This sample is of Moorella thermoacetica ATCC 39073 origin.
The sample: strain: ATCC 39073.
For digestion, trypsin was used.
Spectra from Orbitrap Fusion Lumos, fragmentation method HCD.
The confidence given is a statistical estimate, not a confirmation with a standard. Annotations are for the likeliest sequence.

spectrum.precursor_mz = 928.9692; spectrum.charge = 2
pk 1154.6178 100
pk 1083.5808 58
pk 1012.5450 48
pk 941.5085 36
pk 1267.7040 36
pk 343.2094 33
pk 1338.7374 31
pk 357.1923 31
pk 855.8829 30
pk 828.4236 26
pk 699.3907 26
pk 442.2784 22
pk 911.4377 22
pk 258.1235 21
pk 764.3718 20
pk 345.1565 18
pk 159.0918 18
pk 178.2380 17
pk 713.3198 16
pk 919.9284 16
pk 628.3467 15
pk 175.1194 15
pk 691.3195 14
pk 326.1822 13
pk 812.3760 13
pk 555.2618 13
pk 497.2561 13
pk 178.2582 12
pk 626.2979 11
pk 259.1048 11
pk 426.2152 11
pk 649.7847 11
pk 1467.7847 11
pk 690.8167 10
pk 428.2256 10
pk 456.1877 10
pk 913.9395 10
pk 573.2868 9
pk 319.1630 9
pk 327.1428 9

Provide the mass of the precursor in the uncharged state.
1855.924 Da, i.e. (m/z − 1.00728) × 2.

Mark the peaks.
175.1194 is y1 +R | 343.2094 is y3 +PA | 442.2784 is y4 +V | 628.3467 is y6 +GE | 828.4236 is y8 +EA | 941.5085 is y9 +I | 1012.5450 is y10 +A | 1083.5808 is y11 +A | 1154.6178 is y12 +A | 1267.7040 is y13 +I | 1338.7374 is y14 +A | 1467.7847 is y15 +E | 259.1048 is b3 +GSN | 326.1822 is y3-NH3

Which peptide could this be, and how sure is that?
GSNMEAIAAAIEAGEVPAR (prob. 90%)

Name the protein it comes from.
Phosphoribosylglycinamide formyltransferase (purN, Q2RGU8), residues 16 to 34; it is shared, with other genes numbering 1.

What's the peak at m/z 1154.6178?
The m/z 1154.6178 peak is y12, meaning the last 12 residues (AAAIEAGEVPAR), charge 1+.

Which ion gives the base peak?
The peak at m/z 1154.6178 is assigned to y12, which represents the last 12 residues (AAAIEAGEVPAR), charge 1+.

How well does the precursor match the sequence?
That is an error of +7.6 ppm, since the calculated m/z is 928.9622.